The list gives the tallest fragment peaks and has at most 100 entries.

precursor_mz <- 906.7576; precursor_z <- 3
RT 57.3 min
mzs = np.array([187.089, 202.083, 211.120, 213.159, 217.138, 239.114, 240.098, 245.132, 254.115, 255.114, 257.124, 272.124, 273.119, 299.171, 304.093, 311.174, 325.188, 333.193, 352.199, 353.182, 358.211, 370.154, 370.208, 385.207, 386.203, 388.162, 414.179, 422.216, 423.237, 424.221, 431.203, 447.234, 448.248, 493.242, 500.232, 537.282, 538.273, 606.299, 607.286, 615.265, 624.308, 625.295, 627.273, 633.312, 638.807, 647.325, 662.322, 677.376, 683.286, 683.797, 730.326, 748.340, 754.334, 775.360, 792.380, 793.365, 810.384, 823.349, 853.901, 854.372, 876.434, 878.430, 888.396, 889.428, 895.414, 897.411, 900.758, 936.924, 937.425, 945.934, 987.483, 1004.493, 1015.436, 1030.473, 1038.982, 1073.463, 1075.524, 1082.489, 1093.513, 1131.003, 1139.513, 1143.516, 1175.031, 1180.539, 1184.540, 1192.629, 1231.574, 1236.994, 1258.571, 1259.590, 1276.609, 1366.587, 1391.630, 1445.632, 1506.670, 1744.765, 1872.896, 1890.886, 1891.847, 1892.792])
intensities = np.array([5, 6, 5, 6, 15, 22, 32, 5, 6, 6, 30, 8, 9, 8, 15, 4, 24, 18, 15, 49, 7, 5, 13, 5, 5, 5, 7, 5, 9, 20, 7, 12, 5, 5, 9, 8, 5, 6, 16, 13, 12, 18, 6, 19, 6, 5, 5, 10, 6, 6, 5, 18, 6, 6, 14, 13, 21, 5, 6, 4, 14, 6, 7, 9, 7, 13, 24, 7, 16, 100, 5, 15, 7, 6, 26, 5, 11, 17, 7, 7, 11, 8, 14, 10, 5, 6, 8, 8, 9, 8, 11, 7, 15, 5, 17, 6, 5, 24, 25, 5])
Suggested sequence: QQIANSWPSSIDDSNAQKDWNWK 0.99
Modified residues: none
Theoretical neutral mass: 2717.2470 Da
Mass error: +1.5 ppm
Bond coverage: 19 of 22
Order taken from the database: S14-N15, W22-K23
Marked peaks:
int. NS 202.083
b2-H2O 239.114
b2-NH3 240.098
int. PSS-H2O 254.115
b2 257.124
int. PSS 272.124
int. ANS 273.119
int. IAN 299.171
y2 333.193
b3-H2O 352.199
b3-NH3 353.182
int. NSW-H2O 370.154
b3 370.208
int. PSSI 385.207
int. IANS 386.203
int. NSW 388.162
b4-H2O 423.237
b4-NH3 424.221
y3 447.234
int. PSSID 500.232
b5-H2O 537.282
y8^2 538.273
int. PSSIDD 615.265
b6-H2O 624.308
b6-NH3 625.295
y4 633.312
y10^2 638.807
y5-H2O 730.326
y5 748.340
y13^2 810.384
y14^2 853.901
y6 876.434
y15-H2O^2 888.396
y15^2 897.411
prec-H2O^3 900.758
y16-H2O^2 936.924
y16-NH3^2 937.425
y16^2 945.934
y7-NH3 987.483
y7 1004.493
y17-NH3^2 1030.473
y17^2 1038.982
y8 1075.524
y18^2 1082.489
y19-NH3^2 1131.003
y19^2 1139.513
y20^2 1175.031
b21-H2O^2 1184.540
y21^2 1231.574
y10-NH3 1259.590
y10 1276.609
y11 1391.630
y12 1506.670
y16 1890.886

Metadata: Source organism: Maribacter sp. MAR_2009_72. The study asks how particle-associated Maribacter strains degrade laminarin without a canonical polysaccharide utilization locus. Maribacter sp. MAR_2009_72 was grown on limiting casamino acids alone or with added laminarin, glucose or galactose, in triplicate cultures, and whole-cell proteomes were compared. Experimental condition: strain: MAR_2009_72 (DSM 29384); material: cells; medium: HaHa_100V with 0.3 g/L casamino acids; treatment: galactose; dose: 2 g/L; time: harvest at OD600 0.25. Digestion: trypsin. MS2 spectra: HCD, acquired on Q Exactive HF.